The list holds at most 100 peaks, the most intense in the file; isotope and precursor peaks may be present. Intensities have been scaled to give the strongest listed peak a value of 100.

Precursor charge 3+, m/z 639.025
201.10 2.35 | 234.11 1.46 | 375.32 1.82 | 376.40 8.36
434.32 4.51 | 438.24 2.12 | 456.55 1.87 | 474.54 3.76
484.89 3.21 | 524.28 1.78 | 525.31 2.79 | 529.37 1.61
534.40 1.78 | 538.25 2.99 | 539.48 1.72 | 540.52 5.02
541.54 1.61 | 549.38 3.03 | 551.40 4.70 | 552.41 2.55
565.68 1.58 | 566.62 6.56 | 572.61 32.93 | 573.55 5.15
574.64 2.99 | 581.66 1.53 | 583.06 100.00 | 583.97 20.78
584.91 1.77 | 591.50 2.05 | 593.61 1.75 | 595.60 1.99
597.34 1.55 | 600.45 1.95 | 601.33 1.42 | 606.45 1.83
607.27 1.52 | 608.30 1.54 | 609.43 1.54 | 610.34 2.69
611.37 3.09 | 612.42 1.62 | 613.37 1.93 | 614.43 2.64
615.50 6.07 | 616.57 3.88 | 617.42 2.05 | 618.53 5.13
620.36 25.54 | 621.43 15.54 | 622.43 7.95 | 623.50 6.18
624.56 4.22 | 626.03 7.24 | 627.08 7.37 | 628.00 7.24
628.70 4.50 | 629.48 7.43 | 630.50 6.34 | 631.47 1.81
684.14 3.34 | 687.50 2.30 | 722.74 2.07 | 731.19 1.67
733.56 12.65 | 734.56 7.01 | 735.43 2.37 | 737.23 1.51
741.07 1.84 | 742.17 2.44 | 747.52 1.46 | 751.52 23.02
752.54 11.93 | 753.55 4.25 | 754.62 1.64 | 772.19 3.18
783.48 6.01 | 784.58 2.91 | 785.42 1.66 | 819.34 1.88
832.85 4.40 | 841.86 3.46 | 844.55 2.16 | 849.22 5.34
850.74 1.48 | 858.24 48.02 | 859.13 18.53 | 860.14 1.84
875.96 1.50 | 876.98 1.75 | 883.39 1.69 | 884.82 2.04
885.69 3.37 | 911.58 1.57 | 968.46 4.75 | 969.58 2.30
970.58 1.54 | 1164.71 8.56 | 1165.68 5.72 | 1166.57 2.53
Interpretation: TVPINLIPVGQFSDSISK (99%)
Modifications: none; Monoisotopic mass: 1914.0462 Da
Assigned peaks: 434.32 y4, 549.38 y5, 783.48 y7, 968.46 y9, 484.89 y9(2+), 1164.71 y11, 583.06 y11(2+), 858.24 y16(2+), 201.10 b2, 751.52 b7, 376.40 b7(2+), 474.54 b9(2+), 684.14 b13(2+), 620.36 b6-H2O, 733.56 b7-H2O, 752.54 b7 13C, 784.58 y7 13C, 969.58 y9 13C, 1165.68 y11 13C

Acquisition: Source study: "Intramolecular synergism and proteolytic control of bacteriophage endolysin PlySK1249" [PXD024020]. The study's record names Streptococcus agalactiae FSL S3-026 and Streptococcus dysgalactiae subsp. equisimilis SK1249. Protease: trypsin. Fragments were measured at unit resolution, so match them within 0.5 m/z.